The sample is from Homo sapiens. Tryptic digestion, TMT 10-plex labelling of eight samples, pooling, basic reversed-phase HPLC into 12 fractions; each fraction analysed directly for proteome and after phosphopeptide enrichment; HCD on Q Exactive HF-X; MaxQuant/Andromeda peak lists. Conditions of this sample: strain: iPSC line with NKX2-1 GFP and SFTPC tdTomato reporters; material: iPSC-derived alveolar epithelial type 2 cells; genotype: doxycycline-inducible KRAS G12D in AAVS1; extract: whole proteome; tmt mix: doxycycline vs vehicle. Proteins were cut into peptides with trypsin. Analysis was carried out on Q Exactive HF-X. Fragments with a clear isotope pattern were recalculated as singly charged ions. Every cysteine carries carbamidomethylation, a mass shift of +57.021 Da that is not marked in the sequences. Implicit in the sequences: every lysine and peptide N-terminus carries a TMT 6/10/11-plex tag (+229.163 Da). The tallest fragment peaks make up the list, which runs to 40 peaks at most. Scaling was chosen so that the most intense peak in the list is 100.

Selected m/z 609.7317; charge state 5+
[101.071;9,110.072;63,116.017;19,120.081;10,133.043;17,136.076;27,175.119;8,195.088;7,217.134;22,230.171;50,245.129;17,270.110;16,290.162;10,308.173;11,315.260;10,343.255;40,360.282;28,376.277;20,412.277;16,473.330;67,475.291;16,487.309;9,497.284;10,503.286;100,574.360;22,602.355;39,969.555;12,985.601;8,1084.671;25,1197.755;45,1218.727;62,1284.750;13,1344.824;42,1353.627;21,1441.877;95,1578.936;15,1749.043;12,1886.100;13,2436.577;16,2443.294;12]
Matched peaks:
376.277 → y1 +K
473.330 → y2 +P
985.601 → y6
1084.671 → y7 +V
1197.755 → y8 +I
1344.824 → y9 +F
1441.877 → y10 +P
1578.936 → y11 +H
1749.043 → y13 +GL
1886.100 → y14 +H
2443.294 → y19
343.255 → b1 +L
503.286 → b2 +C
602.355 → b3 +V
1353.627 → b10
315.260 → a1
475.291 → a2
574.360 → a3
195.088 → HG internal
217.134 → PF-CO internal
245.129 → PF internal
270.110 → PGD internal
308.173 → HGL internal
101.071 → immonium Q
110.072 → immonium H
120.081 → immonium F
133.043 → immonium C(cam)
230.171 → tag ion
Top candidate: LCVPGDQCHGLHPFIVQIRDPK (99%)
Modifications: only the fixed ones | Chemical formula: C130[13C]8H220N36[15N]2O35S2 | Calculated mass: 3043.6254 Da | Precursor mass error: -1.1 ppm | Share of listed intensity explained: 78% | Bonds covered: 14 of 21 | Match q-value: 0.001 | Measured neutral mass: 3043.622 Da